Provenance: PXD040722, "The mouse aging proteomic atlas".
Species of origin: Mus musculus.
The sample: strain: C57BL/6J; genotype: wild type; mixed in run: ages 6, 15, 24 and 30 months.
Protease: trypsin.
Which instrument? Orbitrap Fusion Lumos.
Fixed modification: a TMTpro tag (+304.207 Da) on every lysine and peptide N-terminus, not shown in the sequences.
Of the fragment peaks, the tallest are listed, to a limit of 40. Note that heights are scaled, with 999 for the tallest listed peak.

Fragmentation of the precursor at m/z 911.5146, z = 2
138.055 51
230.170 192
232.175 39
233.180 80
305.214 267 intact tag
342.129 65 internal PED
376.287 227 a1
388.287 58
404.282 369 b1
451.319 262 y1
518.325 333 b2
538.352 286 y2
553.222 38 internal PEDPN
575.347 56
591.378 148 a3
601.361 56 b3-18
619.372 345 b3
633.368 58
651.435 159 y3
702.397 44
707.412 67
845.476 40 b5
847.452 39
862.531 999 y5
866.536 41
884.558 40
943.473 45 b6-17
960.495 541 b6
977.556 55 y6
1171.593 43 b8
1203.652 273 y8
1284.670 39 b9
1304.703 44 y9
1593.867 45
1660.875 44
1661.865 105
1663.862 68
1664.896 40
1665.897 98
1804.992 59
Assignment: VNTPEDPNLSK (0.99)
Modifications: only the fixed ones; Elemental formula: C67[13C]14H134N16[15N]4O26; Theoretical neutral mass: 1821.0129 Da; Bonds covered: 8 of 10; From protein: Bifunctional epoxide hydrolase 2 (Ephx2, P34914); Organism: Mus musculus; Specificity: one end was not made by the enzyme; Order not fixed by the main ion series: P4-E5, P7-N8